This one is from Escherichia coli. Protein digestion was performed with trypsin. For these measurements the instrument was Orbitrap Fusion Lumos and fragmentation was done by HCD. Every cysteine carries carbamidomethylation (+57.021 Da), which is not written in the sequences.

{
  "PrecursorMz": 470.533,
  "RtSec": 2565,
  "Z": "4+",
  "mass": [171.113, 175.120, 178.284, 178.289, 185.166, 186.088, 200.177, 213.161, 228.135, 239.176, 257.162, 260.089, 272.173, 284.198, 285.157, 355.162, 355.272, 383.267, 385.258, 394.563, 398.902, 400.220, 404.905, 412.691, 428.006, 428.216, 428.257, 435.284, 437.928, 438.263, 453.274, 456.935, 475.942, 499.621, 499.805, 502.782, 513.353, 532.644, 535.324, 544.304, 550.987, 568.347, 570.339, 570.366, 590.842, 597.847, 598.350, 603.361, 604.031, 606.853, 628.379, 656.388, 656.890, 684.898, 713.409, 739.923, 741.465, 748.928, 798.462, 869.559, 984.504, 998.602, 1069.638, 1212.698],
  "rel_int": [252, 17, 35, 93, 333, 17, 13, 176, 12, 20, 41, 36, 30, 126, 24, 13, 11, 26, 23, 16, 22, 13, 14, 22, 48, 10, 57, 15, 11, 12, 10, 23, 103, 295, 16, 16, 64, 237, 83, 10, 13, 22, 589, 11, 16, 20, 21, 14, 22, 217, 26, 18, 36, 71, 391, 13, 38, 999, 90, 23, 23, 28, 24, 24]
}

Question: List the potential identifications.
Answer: AVLVAGGVE[Methyl]AEKLDKLPR - 90%

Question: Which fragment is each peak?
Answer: y14++ at 748.928; y16+++ at 570.339; y13++ at 713.409; internal VL-CO at 185.166; y14+++ at 499.621; b2+ at 171.113; y15+++ at 532.644; y10++ at 606.853; internal VL at 213.161; b3+ at 284.198; y13+++ at 475.942; y15++ at 798.462; y9++ at 535.324; y12++ at 684.898; y4+ at 513.353; y16++++ M+1 at 428.257; y16++++ at 428.006; y6+ at 741.465; y2+ at 272.173; y8+ at 998.602; b4+ at 383.267; y5+ at 628.379; y9+ at 1069.638; internal VAGG at 285.157; y10+ at 1212.698; y12+++ at 456.935; y3+ at 385.258; y7+ at 869.559; b7+ at 568.347; y10-H2O++ M+1 at 598.350; y10-H2O++ at 597.847; y11++ at 656.388; internal AGG at 186.088; y1+ at 175.120; y8++ at 499.805; y7++ at 435.284; y10+++ at 404.905; y17+++ at 603.361; y14-H2O++ at 739.923; internal VAG at 228.135; y11+++ M+1 at 438.263; y11+++ at 437.928; a4+ at 355.272